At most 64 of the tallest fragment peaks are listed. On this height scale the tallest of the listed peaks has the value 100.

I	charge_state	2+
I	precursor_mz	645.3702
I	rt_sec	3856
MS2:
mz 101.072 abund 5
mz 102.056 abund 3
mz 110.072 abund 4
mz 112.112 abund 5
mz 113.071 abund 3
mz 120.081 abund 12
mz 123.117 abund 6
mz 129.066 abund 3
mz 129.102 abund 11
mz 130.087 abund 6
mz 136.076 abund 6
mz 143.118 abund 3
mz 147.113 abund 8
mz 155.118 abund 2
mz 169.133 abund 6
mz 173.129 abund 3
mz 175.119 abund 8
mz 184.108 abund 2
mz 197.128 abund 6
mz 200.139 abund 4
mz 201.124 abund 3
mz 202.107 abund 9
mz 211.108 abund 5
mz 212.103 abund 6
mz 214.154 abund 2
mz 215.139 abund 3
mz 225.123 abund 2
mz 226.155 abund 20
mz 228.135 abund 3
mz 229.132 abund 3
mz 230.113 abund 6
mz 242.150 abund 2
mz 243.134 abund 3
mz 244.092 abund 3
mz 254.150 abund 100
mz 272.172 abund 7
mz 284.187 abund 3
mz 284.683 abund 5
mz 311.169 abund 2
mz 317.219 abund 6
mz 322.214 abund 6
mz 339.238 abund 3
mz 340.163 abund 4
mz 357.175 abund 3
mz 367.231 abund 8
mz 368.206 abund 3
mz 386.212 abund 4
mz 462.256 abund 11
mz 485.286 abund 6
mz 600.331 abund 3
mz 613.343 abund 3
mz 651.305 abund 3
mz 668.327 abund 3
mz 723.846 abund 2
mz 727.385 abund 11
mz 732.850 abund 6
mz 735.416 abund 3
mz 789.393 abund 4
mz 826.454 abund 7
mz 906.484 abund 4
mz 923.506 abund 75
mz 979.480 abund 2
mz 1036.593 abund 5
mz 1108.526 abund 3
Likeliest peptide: [+26.0157]-LNIPVNQVNPR
Confidence in the match: probable, 85%
Alternative assignments: none of these (outside chance, 15%)
Calculated mass: 1288.7252 Da; Error: +0.5 ppm; From protein: Sodium/potassium-transporting ATPase subunit alpha-1 (Atp1a1, Q8VDN2); Species: Mus musculus; Residues whose order the peaks leave open: L1-N2
Peak assignments: 175.119 = y1+ | 272.172 = y2+ | 386.212 = y3+ | 485.286 = y4+ | 613.343 = y5+ | 727.385 = y6+ | 826.454 = y7+ | 923.506 = y8+ | 462.256 = y8++ | 1036.593 = y9+ | 254.150 = b2+ | 367.231 = b3+ | 368.206 = y3-H2O+ | 906.484 = y8-NH3+ | 112.112 = a1+ | 226.155 = a2+ | 339.238 = a3+ | 169.133 = internal PV-CO | 184.108 = internal NP-CO | 197.128 = internal PV | 200.139 = internal NI-CO | 212.103 = internal NP | 228.135 = internal NI | 311.169 = internal PVN | 101.072 = immonium Q

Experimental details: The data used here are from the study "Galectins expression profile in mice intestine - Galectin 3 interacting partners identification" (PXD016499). This one is from Mus musculus. The sample: strain: C57BL/6; material: jejunum enterocytes. Cleaved with trypsin. Acquired with HCD fragmentation.